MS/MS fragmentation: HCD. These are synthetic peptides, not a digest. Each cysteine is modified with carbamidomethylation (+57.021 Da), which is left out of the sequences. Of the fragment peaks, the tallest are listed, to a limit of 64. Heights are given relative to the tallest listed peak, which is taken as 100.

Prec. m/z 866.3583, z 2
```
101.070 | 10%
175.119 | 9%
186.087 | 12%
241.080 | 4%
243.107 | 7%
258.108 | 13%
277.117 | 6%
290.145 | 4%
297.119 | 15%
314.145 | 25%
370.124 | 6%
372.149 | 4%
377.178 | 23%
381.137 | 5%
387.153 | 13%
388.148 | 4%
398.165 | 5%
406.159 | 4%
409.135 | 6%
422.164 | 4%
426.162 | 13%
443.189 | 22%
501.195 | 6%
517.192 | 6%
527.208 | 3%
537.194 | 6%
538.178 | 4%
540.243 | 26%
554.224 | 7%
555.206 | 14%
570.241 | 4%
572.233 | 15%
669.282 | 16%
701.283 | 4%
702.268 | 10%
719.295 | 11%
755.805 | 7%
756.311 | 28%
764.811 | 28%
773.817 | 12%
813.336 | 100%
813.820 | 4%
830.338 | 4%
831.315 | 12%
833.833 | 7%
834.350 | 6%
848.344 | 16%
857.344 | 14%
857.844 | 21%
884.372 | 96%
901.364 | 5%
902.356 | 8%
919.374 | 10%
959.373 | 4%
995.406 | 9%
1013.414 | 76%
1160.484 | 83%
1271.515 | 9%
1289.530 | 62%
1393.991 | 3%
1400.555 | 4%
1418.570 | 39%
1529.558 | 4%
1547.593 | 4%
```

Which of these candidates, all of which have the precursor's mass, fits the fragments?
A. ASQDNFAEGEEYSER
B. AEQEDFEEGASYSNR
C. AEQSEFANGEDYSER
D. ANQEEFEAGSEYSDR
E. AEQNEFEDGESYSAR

Best fit: D
Matched b and y ions stand at 1 for A, 1 for B, 2 for C, 20 for D and 9 for E.

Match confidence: high, 99%
Ions assigned: 175.119 = y1, 290.145 = y2, 377.178 = y3, 540.243 = y4, 669.282 = y5, 756.311 = y6, 813.336 = y7, 884.372 = y8, 1013.414 = y9, 1160.484 = y10, 1289.530 = y11, 1418.570 = y12, 773.817 = y13²⁺, 186.087 = b2, 314.145 = b3, 443.189 = b4, 572.233 = b5, 719.295 = b6, 848.344 = b7, 919.374 = b8, 398.165 = y7-H2O²⁺, 995.406 = y9-H2O, 1271.515 = y11-H2O, 1400.555 = y12-H2O, 764.811 = y13-H2O²⁺, 297.119 = b3-NH3, 426.162 = b4-NH3, 554.224 = b5-H2O, 555.206 = b5-NH3, 701.283 = b6-H2O, 702.268 = b6-NH3, 830.338 = b7-H2O, 831.315 = b7-NH3, 901.364 = b8-H2O, 902.356 = b8-NH3, 959.373 = b9-NH3, 857.344 = precursor-H2O²⁺, 857.844 = precursor-NH3²⁺, 243.107 = NQ internal, 258.108 = QE internal, 277.117 = EF internal, 372.149 = NQE internal, 387.153 = QEE internal, 388.148 = EEF-H2O internal, 406.159 = EEF internal, 501.195 = NQEE internal, 101.070 = imm Q